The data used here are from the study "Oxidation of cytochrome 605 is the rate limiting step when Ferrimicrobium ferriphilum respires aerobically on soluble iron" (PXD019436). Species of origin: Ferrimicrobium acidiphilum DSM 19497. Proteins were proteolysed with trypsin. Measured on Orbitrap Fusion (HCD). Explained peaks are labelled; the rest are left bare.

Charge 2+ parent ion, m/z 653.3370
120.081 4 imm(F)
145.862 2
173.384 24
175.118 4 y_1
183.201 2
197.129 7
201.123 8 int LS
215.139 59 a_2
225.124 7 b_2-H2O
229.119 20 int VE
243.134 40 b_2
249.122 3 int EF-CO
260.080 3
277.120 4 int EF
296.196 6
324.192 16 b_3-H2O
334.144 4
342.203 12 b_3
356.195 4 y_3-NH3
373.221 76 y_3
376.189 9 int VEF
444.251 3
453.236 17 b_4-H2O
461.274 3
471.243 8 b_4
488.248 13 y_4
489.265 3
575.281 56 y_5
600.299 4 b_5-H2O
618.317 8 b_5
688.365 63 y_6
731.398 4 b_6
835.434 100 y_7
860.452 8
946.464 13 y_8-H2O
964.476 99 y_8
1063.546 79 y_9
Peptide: EIVEFLSDPTR
How sure: high, 99%
Molecular formula: C58H92N14O20 | Precursor error: -1.4 ppm | Share of listed intensity explained: 92% | Backbone bonds with an ion: 8 of 10 | Protein match: ATP-dependent zinc metalloprotease FtsH (ftsH1, A0A0D8FZ00) | Residues: 210-220 | Neutral mass: 1304.659 Da | Order not shown by the fragments: E1-I2, P9-T10